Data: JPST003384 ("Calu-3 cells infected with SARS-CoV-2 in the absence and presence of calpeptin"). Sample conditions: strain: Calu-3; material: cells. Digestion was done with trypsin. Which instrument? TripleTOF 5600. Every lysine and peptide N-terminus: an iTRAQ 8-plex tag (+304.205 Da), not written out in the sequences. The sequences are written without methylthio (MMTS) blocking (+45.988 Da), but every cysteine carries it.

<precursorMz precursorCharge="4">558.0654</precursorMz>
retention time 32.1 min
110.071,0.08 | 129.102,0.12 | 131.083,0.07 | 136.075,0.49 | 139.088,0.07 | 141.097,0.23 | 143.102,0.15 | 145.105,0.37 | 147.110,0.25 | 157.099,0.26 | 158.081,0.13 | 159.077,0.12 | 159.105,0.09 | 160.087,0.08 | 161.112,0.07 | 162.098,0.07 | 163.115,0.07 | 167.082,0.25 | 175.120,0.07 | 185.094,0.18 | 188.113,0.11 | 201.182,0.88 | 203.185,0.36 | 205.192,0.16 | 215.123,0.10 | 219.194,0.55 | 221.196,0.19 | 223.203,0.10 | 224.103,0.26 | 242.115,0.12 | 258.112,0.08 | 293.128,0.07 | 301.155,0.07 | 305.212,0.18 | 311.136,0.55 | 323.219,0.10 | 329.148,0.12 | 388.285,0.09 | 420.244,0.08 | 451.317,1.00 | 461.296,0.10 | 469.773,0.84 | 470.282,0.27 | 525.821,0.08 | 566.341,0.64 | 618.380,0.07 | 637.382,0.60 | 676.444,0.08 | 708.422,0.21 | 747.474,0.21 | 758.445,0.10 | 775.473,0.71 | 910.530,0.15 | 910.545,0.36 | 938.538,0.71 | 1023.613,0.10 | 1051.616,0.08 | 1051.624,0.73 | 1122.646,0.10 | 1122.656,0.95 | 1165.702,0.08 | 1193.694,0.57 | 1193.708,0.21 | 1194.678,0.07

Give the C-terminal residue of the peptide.
Lysine (K)

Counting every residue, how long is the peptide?
17 residues long.

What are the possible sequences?
RSGVAYIAAPSGSAADK - confident, 99%

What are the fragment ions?
internal-SA-CO	131.08
imm Y	136.08
internal-SA	159.08
internal-PS-H2O	167.08
internal-PS	185.09
internal-PSG-H2O	224.10
internal-PSG	242.12
cleaved tag	305.21
internal-PSGS	329.15
y1	451.32
b6^2+	469.77
y2	566.34
y3	637.38
y4	708.42
a5	747.47
b5-NH3	758.45
b5	775.47
a6	910.55
b6	938.54
b7	1051.62
b8	1122.66
a9	1165.70
b9	1193.69

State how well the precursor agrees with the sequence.
The theoretical value, m/z 558.0666, yields a relative error of -2.2 ppm.